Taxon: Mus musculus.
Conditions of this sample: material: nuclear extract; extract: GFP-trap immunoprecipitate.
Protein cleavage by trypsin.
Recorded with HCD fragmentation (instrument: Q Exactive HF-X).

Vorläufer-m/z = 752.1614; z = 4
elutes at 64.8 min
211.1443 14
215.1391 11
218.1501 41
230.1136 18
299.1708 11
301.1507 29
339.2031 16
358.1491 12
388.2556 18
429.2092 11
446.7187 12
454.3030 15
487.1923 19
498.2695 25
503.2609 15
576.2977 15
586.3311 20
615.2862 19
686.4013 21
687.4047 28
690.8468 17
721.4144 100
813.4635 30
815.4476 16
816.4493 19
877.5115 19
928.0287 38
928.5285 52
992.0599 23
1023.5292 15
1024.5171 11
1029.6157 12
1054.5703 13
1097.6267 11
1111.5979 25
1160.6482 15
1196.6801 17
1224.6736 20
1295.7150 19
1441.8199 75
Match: HGYEKPTPIQTQAIPAIMSGRDLIGIAK 90%
Modified residues: none
Calculated mass: 3004.6168 Da
Bonds covered: 12 of 27
Order not shown by the fragments: H1-Y3, P6-I9, A13-I14, P15-I17, S19-I24, G25-I26, A27-K28
Ions assigned: 218.1501 y2 | 388.2556 y4 | 1029.6157 y10 | 1160.6482 y11 | 1441.8199 y14 | 721.4144 y14^2+ | 813.4635 y16^2+ | 877.5115 y17^2+ | 928.0287 y18^2+ | 992.0599 y19^2+ | 358.1491 b3 | 487.1923 b4 | 615.2862 b5 | 1023.5292 b9 | 576.2977 b10^2+ | 690.8468 b12^2+ | 446.7187 b8-H2O^2+ | 503.2609 b9-H2O^2+ | 211.1443 internal-PI | 230.1136 internal-QT | 301.1507 internal-TQA | 339.2031 internal-PIQ | 429.2092 internal-QTQA | 928.5285 y18^2+ iso1